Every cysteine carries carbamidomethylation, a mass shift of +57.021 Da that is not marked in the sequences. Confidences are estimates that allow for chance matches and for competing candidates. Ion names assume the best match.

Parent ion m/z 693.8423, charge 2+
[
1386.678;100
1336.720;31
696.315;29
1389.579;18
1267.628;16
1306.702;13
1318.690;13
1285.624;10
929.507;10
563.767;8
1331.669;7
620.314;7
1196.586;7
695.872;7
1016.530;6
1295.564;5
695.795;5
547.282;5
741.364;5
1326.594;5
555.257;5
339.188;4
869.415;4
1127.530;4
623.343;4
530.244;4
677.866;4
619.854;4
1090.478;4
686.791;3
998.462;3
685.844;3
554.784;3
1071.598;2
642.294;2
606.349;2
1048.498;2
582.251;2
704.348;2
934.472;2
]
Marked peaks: y5 = 547.282 | y10-NH3 2+ = 555.257 | y10 2+ = 563.767 | y11 2+ = 620.314 | y7 = 741.364 | y8 = 869.415 | y9 = 998.462 | b10 = 1196.586 | b11 = 1267.628 | precursor = 1386.678
Likeliest peptide: FLQEQGHRAEAT [99%]
Mods: none; Formula: C59H91N19O20; Cleavages seen: 8 of 11; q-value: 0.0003; Source protein: Complement component C8 gamma chain (C8G, P07360)

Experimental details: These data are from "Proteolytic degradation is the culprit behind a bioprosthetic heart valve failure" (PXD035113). Organism(s): Homo sapiens. The study asks which factors drive structural valve deterioration of bioprosthetic heart valves fixed with ethylene glycol diglycidyl ether (EGDE) instead of glutaraldehyde. Proteomes of EGDE-treated bioprosthetic valves explanted because of structural valve deterioration were compared with native aortic valves excised for calcific aortic valve disease. The peptides result from digestion with trypsin. Measurements were performed with maXis as the instrument.